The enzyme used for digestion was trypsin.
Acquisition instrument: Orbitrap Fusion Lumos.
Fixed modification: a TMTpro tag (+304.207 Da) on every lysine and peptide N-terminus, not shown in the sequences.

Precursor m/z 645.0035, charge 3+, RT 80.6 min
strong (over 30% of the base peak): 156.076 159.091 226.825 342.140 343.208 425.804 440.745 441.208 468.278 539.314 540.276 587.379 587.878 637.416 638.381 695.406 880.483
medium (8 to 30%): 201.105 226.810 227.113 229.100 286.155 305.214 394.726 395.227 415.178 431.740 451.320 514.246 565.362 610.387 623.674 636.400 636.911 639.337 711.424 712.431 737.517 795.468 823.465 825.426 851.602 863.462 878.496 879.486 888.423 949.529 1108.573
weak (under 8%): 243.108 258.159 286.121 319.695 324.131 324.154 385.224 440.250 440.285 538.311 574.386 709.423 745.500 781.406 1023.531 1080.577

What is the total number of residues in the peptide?
Number of residues: 15.

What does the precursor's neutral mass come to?
Evaluating 3 × (m/z − 1.00728) gives 1931.989 Da.

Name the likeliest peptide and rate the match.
{"YAVGQGPMWVVVN[Deamidated]AH": "99%"}

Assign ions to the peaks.
156.076 y1, 227.113 y2, 342.140 y3, 441.208 y4, 540.276 y5, 825.426 y7, 468.278 b1, 539.314 b2, 638.381 b3, 695.406 b4, 823.465 b5, 880.483 b6, 1108.573 b8, 324.131 y3-H2O, 863.462 b6-NH3, 440.285 a1, 610.387 a3, 795.468 a5, 1080.577 a8, 201.105 internal-PM-CO, 229.100 internal-PM, 243.108 internal-GQG, 258.159 internal-WV-CO, 286.121 internal-GPM, 286.155 internal-WV, 385.224 internal-WVV, 415.178 internal-PMW, 514.246 internal-PMWV, 159.091 imm(W), 305.214 tag ion

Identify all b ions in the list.
b1, b2, b3, b4, b5, b6 and b8.

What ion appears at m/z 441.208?
It is y4 at m/z 441.208: the last 4 residues (VNAH), charge 1+.